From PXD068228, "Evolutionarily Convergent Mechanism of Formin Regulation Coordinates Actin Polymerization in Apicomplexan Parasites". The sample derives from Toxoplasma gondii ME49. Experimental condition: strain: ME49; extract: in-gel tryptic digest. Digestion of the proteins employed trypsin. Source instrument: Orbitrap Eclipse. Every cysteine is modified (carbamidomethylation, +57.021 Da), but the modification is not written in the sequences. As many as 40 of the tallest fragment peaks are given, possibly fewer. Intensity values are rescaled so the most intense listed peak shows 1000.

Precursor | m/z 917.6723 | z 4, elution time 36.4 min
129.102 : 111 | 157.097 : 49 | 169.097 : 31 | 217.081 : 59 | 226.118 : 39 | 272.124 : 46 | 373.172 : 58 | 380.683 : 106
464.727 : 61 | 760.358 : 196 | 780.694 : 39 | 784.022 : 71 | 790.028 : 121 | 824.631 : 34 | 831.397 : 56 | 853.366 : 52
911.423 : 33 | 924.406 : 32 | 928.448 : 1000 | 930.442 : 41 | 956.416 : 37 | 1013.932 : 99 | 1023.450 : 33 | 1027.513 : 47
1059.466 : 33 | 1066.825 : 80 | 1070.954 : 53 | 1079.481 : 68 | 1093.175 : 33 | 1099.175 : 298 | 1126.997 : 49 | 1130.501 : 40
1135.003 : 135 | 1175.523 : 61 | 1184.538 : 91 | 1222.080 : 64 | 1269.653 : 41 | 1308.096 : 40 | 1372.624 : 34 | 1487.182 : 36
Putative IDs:
#1 GVDTPPQTQEGDASQAEESRAEDNKVPAPSGQSER (90%)
Modifications: none | Chemical formula: C147H235N47O63 | Precursor error: -0.8 ppm | Share of listed intensity explained: 70% | Cleavages seen: 14 of 34 | From protein: Uncharacterized protein (TGME49_221870, S8GJI9) | Protein positions: 308-342 | Precursor neutral mass: 3666.660 Da | Residues whose order the peaks leave open: G1-V2, P6-Q7, T8-Q9, G11-D12, A13-D23, N24-K25, P29-Q32, S33-R35
Labelled peaks: 129.102: a2; 157.097: b2; 169.097: internal PA; 217.081: internal DT; 226.118: internal PQ; 272.124: b3; 373.172: b4; 380.683: y7++; 464.727: y9++; 760.358: y7; 831.397: y8; 911.423: y9-NH3; 928.448: y9; 1027.513: y10; 1066.825: y30+++; 1093.175: b32+++; 1099.175: y31+++; 1222.080: y23++; 1269.653: y12; 1308.096: y25++; 1372.624: y26++; 1487.182: y28++